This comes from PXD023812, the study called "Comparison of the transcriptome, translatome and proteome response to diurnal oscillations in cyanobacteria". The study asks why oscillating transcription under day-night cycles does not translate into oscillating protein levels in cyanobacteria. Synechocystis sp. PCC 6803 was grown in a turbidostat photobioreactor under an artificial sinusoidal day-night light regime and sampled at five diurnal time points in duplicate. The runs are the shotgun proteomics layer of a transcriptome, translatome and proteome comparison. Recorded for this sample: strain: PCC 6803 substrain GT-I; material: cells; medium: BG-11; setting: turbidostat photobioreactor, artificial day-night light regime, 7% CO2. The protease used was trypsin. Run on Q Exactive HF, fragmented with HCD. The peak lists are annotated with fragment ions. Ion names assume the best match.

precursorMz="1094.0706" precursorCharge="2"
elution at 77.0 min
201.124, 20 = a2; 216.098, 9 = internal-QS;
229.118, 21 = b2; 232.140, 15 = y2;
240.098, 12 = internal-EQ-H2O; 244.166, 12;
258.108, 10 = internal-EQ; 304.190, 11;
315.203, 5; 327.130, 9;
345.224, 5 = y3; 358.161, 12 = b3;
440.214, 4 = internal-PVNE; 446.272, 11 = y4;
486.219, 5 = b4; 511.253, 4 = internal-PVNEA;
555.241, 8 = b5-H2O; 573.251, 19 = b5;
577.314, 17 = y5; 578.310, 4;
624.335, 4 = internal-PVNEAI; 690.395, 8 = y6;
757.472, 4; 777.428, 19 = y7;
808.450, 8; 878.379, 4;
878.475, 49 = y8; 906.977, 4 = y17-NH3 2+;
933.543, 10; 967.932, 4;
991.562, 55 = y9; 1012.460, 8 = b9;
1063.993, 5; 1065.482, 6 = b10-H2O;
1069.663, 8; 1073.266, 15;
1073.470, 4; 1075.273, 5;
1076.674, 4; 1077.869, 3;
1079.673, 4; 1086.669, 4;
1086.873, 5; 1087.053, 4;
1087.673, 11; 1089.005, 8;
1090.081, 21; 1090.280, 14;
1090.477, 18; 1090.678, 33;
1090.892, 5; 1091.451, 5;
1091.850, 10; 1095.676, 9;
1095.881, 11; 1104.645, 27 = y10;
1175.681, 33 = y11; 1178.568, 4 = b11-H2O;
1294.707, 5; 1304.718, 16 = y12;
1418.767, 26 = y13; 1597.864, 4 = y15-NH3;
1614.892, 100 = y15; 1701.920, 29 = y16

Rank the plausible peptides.
DLEQSPVNEAIITSIMTLGR
Assignment confidence: almost certain, 99%

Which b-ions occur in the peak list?
b2, b3, b4, b5 and b9.